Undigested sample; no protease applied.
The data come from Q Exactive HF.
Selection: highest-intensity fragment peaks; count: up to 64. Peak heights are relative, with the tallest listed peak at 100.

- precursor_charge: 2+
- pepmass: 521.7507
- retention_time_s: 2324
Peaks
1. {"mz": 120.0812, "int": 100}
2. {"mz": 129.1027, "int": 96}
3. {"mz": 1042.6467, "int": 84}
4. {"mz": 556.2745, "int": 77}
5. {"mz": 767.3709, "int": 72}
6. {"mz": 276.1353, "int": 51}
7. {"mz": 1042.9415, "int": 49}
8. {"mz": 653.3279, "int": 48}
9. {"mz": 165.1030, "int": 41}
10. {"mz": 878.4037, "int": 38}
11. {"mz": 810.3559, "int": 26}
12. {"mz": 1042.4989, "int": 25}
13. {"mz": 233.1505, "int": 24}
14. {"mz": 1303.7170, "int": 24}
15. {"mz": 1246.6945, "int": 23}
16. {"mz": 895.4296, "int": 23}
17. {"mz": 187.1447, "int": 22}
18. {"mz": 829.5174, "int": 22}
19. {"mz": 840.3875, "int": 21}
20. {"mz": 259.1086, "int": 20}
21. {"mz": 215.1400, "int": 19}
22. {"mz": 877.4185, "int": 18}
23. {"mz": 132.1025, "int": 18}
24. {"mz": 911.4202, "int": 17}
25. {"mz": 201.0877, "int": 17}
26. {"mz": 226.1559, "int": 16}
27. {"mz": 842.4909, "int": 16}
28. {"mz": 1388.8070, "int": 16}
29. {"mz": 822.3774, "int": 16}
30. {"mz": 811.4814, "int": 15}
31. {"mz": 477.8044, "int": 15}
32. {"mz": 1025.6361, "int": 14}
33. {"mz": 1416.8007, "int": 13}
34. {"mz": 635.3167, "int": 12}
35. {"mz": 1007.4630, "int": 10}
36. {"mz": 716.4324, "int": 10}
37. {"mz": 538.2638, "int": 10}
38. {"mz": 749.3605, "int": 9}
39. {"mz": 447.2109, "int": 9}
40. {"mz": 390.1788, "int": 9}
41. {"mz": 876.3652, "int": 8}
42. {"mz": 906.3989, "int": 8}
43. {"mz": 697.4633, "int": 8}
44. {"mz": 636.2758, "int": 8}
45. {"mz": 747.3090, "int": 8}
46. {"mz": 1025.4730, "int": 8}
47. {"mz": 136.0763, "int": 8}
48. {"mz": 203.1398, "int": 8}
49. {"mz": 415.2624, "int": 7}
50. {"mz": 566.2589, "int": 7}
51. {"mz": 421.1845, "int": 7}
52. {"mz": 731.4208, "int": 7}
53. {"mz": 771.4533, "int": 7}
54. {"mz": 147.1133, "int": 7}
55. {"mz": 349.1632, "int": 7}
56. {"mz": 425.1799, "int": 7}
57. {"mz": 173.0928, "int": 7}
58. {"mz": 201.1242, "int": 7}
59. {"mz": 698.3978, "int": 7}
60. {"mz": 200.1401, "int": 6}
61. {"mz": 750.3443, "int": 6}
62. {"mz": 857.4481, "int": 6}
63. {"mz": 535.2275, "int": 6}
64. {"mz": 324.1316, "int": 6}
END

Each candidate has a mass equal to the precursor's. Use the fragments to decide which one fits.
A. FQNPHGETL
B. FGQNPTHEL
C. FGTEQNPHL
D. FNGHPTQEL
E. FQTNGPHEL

A
A count of matched b and y ions gives 9 for A, 2 for B, 2 for C, 2 for D and 4 for E.

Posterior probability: 0.99
Peak assignments:
immonium F: 120.0812
y5: 556.2745
y7: 767.3709
b2: 276.1353
y6: 653.3279
y8-NH3: 878.4037
b7: 810.3559
precursor: 1042.4989
y2: 233.1505
y8: 895.4296
b2-NH3: 259.1086
y2-H2O: 215.1400
y8-H2O: 877.4185
y1: 132.1025
y6-H2O: 635.3167
y5-H2O: 538.2638
y7-H2O: 749.3605
b3: 390.1788
PHGE internal: 421.1845
NPH internal: 349.1632
HGET internal: 425.1799
y7-NH3: 750.3443
HGE internal: 324.1316